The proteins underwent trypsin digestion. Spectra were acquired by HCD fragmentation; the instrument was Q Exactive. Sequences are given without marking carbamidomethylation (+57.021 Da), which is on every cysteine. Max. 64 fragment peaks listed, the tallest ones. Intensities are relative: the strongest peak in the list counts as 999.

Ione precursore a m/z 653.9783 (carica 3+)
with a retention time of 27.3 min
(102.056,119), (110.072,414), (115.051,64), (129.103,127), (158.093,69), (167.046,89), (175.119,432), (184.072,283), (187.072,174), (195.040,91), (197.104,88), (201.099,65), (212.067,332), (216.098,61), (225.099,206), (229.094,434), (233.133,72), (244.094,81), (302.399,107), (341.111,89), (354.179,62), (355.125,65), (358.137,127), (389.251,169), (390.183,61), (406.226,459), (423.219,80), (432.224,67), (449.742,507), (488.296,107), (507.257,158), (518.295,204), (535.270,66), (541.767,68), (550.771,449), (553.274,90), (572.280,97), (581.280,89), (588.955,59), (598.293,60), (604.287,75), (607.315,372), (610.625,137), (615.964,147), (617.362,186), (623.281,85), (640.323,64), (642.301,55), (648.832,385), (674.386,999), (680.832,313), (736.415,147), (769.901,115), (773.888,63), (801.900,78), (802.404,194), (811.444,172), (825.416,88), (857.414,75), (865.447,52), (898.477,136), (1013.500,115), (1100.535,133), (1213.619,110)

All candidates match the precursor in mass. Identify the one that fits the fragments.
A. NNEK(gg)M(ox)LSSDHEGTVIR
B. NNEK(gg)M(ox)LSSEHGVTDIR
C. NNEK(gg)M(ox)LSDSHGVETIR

C
In terms of matched b and y ions, the counts are 14 for A, 11 for B and 19 for C.

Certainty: high, 99%
Assigned peaks:
mz,ion
674.39,y6
449.74,y8^2+
406.23,y7^2+
550.77,y10^2+
229.09,b2
175.12,y1
110.07,immonium H
648.83,y12-64^2+
607.32,y11^2+
212.07,b2-17
680.83,y12^2+
225.10,SH internal
518.30,y4
617.36,y5
811.44,y7
389.25,y3
507.26,y9^2+
615.96,y15^3+
898.48,y8
1100.54,y10
358.14,b3
102.06,immonium E
769.90,y13-64^2+
1013.50,y9
1213.62,y11
341.11,b3-17
197.10,SH-28 internal
244.09,NE internal
801.90,y13^2+
857.41,y14-18^2+
158.09,y1-17
541.77,y10-18^2+
201.10,a2
390.18,K(gg)M(ox) internal
216.10,NE-28 internal